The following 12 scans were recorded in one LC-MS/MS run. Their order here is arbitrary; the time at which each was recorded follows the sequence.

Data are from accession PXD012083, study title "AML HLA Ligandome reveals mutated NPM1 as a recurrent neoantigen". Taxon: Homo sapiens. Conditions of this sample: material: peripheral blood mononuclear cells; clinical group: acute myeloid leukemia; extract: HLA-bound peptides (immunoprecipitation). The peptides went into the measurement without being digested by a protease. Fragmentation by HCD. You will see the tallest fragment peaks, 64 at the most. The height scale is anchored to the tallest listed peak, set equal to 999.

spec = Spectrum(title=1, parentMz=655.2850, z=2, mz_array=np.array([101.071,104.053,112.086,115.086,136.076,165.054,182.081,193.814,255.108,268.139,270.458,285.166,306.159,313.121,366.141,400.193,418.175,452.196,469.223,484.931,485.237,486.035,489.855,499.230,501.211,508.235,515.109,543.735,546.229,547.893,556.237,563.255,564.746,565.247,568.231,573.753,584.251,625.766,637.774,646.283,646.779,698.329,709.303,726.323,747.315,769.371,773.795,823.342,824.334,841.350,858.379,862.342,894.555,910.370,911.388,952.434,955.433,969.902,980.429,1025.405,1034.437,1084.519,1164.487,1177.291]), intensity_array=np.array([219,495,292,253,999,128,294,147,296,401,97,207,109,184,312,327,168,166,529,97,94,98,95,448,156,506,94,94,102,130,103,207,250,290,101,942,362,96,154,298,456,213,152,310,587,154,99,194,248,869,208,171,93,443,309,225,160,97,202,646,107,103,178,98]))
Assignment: QRDYYDRMY
Confidence: 99%
Other possibilities: none
Fragment matches:
mz,ion
182.081,y(1)
313.121,y(2)
469.223,y(3)
584.251,y(4)
747.315,y(5)
910.370,y(6)
1025.405,y(7)
285.166,b(2)
400.193,b(3)
563.255,b(4)
726.323,b(5)
841.350,b(6)
499.230,b(7)++
564.746,b(8)++
452.196,y(3)-NH3
1164.487,y(8)-NH3
268.139,b(2)-NH3
546.229,b(4)-NH3
709.303,b(5)-NH3
823.342,b(6)-H2O
824.334,b(6)-NH3
980.429,b(7)-NH3
556.237,b(8)-NH3++
101.071,a(1)
698.329,a(5)
646.283,p-H2O++
646.779,p-NH3++
104.053,Imm-M
112.086,Imm-R-NH3
136.076,Imm-Y
565.247,b(8)++ iso1
RT: 66.5 min

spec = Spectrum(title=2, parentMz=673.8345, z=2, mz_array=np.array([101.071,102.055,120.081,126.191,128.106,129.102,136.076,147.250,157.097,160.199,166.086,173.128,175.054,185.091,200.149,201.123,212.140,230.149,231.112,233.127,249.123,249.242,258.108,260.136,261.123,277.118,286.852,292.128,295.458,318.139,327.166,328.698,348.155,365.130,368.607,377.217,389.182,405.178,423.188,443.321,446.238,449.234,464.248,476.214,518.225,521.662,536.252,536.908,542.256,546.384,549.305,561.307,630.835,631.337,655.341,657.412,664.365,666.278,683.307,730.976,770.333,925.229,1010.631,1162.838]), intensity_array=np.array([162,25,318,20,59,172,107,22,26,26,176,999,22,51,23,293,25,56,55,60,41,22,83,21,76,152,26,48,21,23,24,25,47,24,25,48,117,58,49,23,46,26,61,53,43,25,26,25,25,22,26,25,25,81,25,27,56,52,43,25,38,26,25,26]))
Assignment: TVFTKSPYQEF
Confidence: 99%
Other possibilities: none
Fragment matches:
mz,ion
166.086,y(1)
423.188,y(3)
683.307,y(5)
770.333,y(6)
201.123,b(2)
449.234,b(4)
664.365,b(6)
277.118,y(2)-H2O
405.178,y(3)-H2O
666.278,y(5)-NH3
173.128,a(2)
157.097,internal SP-CO
185.091,internal SP
212.140,internal TK-H2O
230.149,internal TK
231.112,internal FT-H2O
233.127,internal PY-CO
249.123,internal FT
258.108,internal QE
261.123,internal PY
292.128,internal YQ
348.155,internal SPY
377.217,internal FTK
389.182,internal PYQ
464.248,internal FTKS
476.214,internal SPYQ
518.225,internal PYQE
101.071,Imm-Q
102.055,Imm-E
120.081,Imm-F
136.076,Imm-Y
RT: 102.9 min

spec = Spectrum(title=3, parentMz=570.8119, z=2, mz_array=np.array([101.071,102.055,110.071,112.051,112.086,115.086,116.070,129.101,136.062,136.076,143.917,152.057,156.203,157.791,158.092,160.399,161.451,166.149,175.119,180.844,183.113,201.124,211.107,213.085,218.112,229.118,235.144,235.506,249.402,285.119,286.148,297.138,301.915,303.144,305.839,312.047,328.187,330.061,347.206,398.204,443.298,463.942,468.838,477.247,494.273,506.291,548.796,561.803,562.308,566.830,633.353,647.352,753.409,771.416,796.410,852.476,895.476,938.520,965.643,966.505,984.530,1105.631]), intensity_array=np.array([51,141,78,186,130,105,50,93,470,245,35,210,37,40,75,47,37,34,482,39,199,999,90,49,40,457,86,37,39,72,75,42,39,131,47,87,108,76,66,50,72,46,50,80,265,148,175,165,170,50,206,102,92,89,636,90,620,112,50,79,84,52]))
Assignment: EVVYRFTAR
Confidence: 99%
Other possibilities: none
Fragment matches:
mz,ion
175.119,y(1)
347.206,y(3)
494.273,y(4)
506.291,y(8)++
229.118,b(2)
328.187,b(3)
647.352,b(5)
895.476,b(7)
966.505,b(8)
158.092,y(1)-NH3
477.247,y(4)-NH3
633.353,y(5)-NH3
796.410,y(6)-NH3
211.107,b(2)-H2O
102.055,a(1)
201.124,a(2)
561.803,p-H2O++
112.086,Imm-R-NH3
136.076,Imm-Y
562.308,p-H2O++ iso1
RT: 64.0 min

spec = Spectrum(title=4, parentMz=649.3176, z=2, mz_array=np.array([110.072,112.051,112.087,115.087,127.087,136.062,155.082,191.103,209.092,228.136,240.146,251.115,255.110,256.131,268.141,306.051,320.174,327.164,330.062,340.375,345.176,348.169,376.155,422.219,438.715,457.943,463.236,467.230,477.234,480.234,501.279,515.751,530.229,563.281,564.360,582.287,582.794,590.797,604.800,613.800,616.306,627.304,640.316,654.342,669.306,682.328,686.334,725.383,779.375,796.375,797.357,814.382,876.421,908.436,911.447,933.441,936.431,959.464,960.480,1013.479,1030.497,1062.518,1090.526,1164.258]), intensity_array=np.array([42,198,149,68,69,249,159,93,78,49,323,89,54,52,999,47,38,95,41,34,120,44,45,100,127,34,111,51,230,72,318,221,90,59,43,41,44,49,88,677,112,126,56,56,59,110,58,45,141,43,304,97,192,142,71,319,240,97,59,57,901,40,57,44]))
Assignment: [-17.0265]-QRPGPYDRPGTA
Confidence: 99%
Other possibilities: none
Fragment matches:
mz,ion
191.103,y(2)
345.176,y(4)
501.279,y(5)
616.306,y(6)
779.375,y(7)
876.421,y(8)
438.715,y(8)++
933.441,y(9)
467.230,y(9)++
1030.497,y(10)
515.751,y(10)++
268.141,b(2)
422.219,b(4)
682.328,b(6)
797.357,b(7)
477.234,b(8)++
604.800,b(11)++
327.164,y(4)-H2O
1013.479,y(10)-NH3
251.115,b(2)-NH3
348.169,b(3)-NH3
936.431,b(8)-NH3
1090.526,b(10)-NH3
240.146,a(2)
640.316,p-H2O++
127.087,internal PG-CO
155.082,internal PG
256.131,internal PGT
530.229,internal PGPYD
112.087,Imm-R-NH3
RT: 47.0 min

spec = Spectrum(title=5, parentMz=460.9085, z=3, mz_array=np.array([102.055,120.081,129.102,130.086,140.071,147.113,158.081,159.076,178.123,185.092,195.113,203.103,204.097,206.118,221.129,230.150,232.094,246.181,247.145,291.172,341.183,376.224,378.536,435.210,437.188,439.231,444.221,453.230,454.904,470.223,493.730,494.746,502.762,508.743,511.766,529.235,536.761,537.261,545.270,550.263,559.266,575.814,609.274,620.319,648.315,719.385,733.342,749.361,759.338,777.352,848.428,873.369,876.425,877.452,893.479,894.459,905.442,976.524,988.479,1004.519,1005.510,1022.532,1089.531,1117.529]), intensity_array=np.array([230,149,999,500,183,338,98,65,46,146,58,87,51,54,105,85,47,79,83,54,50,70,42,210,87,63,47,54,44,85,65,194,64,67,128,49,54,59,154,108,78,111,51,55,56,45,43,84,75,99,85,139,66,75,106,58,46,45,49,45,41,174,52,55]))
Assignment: ETKENERFTVK
Confidence: 99%
Other possibilities: none
Fragment matches:
mz,ion
147.113,y(1)
246.181,y(2)
893.479,y(7)
1022.532,y(8)
511.766,y(8)++
575.814,y(9)++
444.221,b(7)++
129.102,y(1)-H2O
130.086,y(1)-NH3
1004.519,y(8)-H2O
1005.510,y(8)-NH3
502.762,y(8)-H2O++
341.183,b(3)-H2O
470.223,b(4)-H2O
435.210,b(7)-H2O++
508.743,b(8)-H2O++
1117.529,b(9)-H2O
559.266,b(9)-H2O++
102.055,a(1)
203.103,a(2)
454.904,p-H2O+++
529.235,internal ENER
120.081,Imm-F
RT: 31.0 min

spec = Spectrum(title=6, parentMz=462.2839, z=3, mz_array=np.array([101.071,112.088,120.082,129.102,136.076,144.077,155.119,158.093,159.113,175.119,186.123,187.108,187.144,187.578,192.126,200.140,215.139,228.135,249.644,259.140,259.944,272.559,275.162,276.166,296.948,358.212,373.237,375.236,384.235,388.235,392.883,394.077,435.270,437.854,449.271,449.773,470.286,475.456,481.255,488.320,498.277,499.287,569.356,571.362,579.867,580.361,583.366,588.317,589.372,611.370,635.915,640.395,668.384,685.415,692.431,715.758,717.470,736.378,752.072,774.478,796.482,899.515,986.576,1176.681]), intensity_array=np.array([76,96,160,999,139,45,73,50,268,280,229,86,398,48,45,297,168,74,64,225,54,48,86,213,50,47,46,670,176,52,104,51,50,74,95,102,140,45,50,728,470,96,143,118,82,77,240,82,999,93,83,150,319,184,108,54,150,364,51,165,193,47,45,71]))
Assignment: NIRNIGKTLVTR
Confidence: 99%
Other possibilities: none
Fragment matches:
mz,ion
175.119,y(1)
276.166,y(2)
375.236,y(3)
488.320,y(4)
589.372,y(5)
717.470,y(6)
774.478,y(7)
228.135,b(2)
384.235,b(3)
498.277,b(4)
249.644,b(4)++
611.370,b(5)
668.384,b(6)
796.482,b(7)
449.271,b(8)++
158.093,y(1)-NH3
259.140,y(2)-NH3
358.212,y(3)-NH3
571.362,y(5)-H2O
481.255,b(4)-NH3
200.140,a(2)
470.286,a(4)
583.366,a(5)
640.395,a(6)
186.123,internal GK
187.144,internal TL-CO
215.139,internal TL
112.088,Imm-R-NH3
449.773,b(8)++ iso1
RT: 62.5 min

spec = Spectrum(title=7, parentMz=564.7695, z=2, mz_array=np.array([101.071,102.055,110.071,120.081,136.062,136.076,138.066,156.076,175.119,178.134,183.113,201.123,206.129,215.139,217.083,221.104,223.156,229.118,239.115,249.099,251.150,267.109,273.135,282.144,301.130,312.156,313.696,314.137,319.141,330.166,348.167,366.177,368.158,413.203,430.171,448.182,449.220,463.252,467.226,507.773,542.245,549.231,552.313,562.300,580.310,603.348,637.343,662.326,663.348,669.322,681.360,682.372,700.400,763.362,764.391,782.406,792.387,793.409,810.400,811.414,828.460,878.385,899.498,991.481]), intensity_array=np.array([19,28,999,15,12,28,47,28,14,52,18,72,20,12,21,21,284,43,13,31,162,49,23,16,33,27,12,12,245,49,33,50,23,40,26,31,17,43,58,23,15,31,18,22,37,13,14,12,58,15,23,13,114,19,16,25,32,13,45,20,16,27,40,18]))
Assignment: HLDTLTEHY
Confidence: 99%
Other possibilities: none
Fragment matches:
mz,ion
319.141,y(2)
448.182,y(3)
549.231,y(4)
763.362,y(6)
878.385,y(7)
991.481,y(8)
251.150,b(2)
366.177,b(3)
467.226,b(4)
580.310,b(5)
681.360,b(6)
810.400,b(7)
301.130,y(2)-H2O
430.171,y(3)-H2O
348.167,b(3)-H2O
562.300,b(5)-H2O
663.348,b(6)-H2O
792.387,b(7)-H2O
223.156,a(2)
552.313,a(5)
782.406,a(7)
201.123,internal LD-CO
215.139,internal TL
217.083,internal DT
229.118,internal LD
239.115,internal EH-CO
249.099,internal EH-H2O
267.109,internal EH
312.156,internal LDT-H2O
330.166,internal LDT
368.158,internal TEH
102.055,Imm-E
110.071,Imm-H
136.076,Imm-Y
RT: 61.7 min

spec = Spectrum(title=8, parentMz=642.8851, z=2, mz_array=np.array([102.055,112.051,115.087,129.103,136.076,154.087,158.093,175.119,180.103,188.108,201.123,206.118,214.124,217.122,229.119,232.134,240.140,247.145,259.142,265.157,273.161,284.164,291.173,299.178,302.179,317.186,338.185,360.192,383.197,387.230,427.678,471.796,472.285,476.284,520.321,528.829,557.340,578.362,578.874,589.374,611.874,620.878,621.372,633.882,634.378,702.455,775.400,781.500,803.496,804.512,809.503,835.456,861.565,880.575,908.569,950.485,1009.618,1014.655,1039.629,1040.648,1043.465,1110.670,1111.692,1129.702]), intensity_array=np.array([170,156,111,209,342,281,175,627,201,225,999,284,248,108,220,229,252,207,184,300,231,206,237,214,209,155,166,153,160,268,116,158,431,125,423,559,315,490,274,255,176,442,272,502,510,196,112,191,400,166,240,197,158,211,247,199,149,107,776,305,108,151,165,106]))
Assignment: EVPRTIIVTTR
Confidence: 99%
Other possibilities: none
Fragment matches:
mz,ion
175.119,y(1)
476.284,y(4)
589.374,y(5)
702.455,y(6)
803.496,y(7)
528.829,y(9)++
578.362,y(10)++
229.119,b(2)
809.503,b(7)
908.569,b(8)
1009.618,b(9)
1110.670,b(10)
158.093,y(1)-NH3
259.142,y(2)-NH3
360.192,y(3)-NH3
471.796,y(8)-NH3++
1039.629,y(9)-NH3
520.321,y(9)-NH3++
102.055,a(1)
201.123,a(2)
781.500,a(7)
633.882,p-H2O++
634.378,p-NH3++
RT: 65.3 min

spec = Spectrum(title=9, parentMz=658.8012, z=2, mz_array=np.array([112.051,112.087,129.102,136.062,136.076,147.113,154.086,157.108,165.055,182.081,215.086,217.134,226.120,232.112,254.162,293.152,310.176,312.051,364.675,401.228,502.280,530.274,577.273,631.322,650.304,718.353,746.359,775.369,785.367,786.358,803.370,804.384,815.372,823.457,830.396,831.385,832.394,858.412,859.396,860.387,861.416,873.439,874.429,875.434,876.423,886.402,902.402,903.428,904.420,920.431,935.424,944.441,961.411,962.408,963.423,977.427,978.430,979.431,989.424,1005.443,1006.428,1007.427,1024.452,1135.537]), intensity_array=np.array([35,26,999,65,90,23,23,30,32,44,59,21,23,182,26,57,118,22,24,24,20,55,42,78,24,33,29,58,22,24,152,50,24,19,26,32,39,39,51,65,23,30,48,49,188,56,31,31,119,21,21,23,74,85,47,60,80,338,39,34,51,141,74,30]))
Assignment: RPFEESGTCKY
Confidence: 99%
Other possibilities: none
Fragment matches:
mz,ion
182.081,y(1)
310.176,y(2)
254.162,b(2)
401.228,b(3)
530.274,b(4)
803.370,b(7)
904.420,b(8)
1007.427,b(9)
293.152,y(2)-NH3
364.675,b(6)-H2O++
785.367,b(7)-H2O
886.402,b(8)-H2O
989.424,b(9)-H2O
502.280,a(4)
876.423,a(8)
979.431,a(9)
112.087,Imm-R-NH3
136.076,Imm-Y
RT: 56.7 min

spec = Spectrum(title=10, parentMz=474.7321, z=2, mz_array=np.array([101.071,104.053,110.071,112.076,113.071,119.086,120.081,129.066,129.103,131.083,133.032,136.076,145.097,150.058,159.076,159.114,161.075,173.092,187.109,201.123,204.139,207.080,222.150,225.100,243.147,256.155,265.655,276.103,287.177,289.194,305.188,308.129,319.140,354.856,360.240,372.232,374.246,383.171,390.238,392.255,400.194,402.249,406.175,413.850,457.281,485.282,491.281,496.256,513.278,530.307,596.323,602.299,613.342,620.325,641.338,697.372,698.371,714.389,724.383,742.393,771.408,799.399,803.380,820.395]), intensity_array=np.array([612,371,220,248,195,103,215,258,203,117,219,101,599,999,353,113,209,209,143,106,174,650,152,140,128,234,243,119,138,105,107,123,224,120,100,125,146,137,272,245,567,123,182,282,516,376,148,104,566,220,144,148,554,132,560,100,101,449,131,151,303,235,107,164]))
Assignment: GADRLQTGM
Confidence: 99%
Other possibilities: none
Fragment matches:
mz,ion
150.058,y(1)
207.080,y(2)
308.129,y(3)
820.395,y(7)
129.066,b(2)
400.194,b(4)
513.278,b(5)
641.338,b(6)
799.399,b(8)
803.380,y(7)-NH3
383.171,b(4)-NH3
496.256,b(5)-NH3
101.071,a(2)
485.282,a(5)
613.342,a(6)
771.408,a(8)
104.053,Imm-M
RT: 47.4 min

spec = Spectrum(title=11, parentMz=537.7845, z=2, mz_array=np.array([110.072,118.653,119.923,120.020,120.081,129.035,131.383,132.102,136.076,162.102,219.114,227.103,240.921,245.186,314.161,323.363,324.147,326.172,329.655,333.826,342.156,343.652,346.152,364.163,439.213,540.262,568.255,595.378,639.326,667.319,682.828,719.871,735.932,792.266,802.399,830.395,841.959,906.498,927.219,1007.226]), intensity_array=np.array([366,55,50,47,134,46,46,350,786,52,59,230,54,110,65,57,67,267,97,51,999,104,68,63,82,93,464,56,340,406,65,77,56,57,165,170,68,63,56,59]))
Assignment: FGHPEVYIL
Confidence: 99%
Other possibilities: none
Fragment matches:
mz,ion
132.102,y(1)
245.186,y(2)
342.156,b(3)
439.213,b(4)
568.255,b(5)
667.319,b(6)
830.395,b(7)
324.147,b(3)-H2O
314.161,a(3)
639.326,a(6)
227.103,internal PE
326.172,internal PEV
346.152,internal HPE-H2O
364.163,internal HPE
110.072,Imm-H
120.081,Imm-F
136.076,Imm-Y
RT: 117.0 min

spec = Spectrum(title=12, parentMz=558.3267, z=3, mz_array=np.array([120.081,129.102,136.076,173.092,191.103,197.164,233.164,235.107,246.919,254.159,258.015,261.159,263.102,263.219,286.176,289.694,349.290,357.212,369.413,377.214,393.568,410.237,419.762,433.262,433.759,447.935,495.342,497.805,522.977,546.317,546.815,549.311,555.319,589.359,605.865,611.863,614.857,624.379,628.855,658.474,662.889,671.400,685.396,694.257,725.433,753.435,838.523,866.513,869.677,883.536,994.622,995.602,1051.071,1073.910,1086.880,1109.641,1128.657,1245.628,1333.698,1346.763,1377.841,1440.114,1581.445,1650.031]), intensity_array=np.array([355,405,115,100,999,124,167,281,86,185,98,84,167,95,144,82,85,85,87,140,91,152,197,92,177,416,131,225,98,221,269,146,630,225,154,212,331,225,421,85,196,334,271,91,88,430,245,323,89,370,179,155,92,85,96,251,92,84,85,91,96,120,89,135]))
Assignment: PRKIEEIKDFLLTA
Confidence: 99%
Other possibilities: none
Fragment matches:
mz,ion
191.103,y(2)
254.159,b(2)
495.342,b(4)
624.379,b(5)
753.435,b(6)
377.214,b(6)++
866.513,b(7)
433.759,b(7)++
994.622,b(8)
497.805,b(8)++
1109.641,b(9)
555.319,b(9)++
628.855,b(10)++
685.396,b(11)++
173.092,y(2)-H2O
286.176,y(3)-H2O
546.317,b(9)-H2O++
546.815,b(9)-NH3++
725.433,a(6)
233.164,internal FL-CO
235.107,internal DF-CO
261.159,internal FL
263.102,internal DF
357.212,internal IKD
120.081,Imm-F
RT: 126.3 min